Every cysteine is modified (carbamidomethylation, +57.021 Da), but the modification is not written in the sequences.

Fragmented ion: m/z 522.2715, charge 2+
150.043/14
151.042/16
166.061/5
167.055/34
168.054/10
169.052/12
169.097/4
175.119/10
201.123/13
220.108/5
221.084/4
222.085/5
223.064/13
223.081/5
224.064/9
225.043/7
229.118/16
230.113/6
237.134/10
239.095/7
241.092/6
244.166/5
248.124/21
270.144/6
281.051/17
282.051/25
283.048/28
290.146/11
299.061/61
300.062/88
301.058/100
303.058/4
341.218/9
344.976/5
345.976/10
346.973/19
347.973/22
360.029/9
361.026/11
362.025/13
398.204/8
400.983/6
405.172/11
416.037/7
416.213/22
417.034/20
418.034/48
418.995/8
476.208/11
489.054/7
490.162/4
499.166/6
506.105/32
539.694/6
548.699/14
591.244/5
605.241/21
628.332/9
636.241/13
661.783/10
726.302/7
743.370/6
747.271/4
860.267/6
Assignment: VELGTQPATQ
Assignment confidence: 0.55
Runners-up: something else 0.45
What each peak is:
m/z 248.124: y2
m/z 416.213: y4
m/z 229.118: b2
m/z 628.332: b6
m/z 230.113: y2-H2O
m/z 398.204: y4-H2O
m/z 201.123: a2

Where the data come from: Proteolytic enzyme: trypsin. Fragmented using HCD.